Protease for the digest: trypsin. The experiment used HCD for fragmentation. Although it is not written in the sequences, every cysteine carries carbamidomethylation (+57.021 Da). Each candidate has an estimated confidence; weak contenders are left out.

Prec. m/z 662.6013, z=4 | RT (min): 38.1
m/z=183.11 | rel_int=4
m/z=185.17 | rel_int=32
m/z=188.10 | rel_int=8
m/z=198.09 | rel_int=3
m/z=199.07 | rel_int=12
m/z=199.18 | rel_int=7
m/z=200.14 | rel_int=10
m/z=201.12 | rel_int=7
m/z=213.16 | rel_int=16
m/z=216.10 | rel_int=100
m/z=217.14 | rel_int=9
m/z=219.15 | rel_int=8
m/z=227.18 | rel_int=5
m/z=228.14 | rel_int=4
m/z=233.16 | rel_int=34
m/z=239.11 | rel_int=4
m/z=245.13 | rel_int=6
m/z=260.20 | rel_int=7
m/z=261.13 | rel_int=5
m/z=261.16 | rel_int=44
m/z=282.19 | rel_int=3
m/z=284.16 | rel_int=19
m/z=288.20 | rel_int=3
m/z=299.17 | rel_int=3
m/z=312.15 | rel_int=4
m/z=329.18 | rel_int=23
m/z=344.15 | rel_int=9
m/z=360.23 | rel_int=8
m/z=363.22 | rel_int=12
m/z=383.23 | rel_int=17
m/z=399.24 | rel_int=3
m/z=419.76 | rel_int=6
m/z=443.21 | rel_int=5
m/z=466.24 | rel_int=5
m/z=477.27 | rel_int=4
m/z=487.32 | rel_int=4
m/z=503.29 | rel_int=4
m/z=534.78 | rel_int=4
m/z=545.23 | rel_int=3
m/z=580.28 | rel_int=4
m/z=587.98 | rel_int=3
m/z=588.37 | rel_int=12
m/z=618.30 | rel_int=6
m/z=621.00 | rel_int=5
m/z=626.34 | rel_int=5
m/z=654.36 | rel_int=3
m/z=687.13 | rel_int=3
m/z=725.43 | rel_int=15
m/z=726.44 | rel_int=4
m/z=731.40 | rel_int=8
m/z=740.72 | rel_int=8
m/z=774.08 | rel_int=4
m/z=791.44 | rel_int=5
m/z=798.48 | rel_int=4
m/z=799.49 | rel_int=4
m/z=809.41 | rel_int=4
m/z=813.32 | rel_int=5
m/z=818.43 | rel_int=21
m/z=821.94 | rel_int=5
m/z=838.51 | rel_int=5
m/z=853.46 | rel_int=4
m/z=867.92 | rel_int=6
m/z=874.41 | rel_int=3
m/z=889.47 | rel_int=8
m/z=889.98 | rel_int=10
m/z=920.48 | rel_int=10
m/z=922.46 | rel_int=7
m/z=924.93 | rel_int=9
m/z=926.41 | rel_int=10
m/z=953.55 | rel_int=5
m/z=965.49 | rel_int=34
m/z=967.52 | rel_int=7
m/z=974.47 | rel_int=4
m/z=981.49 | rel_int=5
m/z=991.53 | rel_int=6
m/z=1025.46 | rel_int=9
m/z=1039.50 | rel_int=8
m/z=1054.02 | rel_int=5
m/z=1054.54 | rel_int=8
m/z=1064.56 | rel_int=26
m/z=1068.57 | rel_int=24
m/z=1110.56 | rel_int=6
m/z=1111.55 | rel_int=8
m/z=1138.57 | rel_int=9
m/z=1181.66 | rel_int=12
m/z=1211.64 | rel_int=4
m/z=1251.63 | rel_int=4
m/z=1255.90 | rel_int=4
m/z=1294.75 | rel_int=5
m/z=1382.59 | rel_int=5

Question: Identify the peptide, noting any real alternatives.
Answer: TNIVLDDVHTNMLIDDIHTNILK (confidence 0.99)

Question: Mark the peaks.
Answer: 188.10 is a2, 198.09 is b2-18, 199.07 is b2-17, 216.10 is b2, 260.20 is y2, 312.15 is b3-17, 329.18 is b3, 344.15 is int(LDD), 363.22 is y6^2+, 419.76 is y7^2+, 443.21 is int(VLDD), 466.24 is int(IHTN), 477.27 is y8^2+, 487.32 is y4, 534.78 is y9^2+, 588.37 is y5, 626.34 is y16^3+, 725.43 is y6, 740.72 is y19^3+, 838.51 is y7, 889.47 is y15^2+, 953.55 is y8, 1054.02 is y18^2+, 1068.57 is y9, 1110.56 is y19^2+, 1181.66 is y10, 1294.75 is y11

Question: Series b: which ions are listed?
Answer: b2 and b3.

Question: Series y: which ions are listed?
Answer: y2, y4, y5, y6, y7, y8, y9, y10, y11, y15, y16, y18 and y19.

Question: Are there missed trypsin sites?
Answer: Zero missed sites.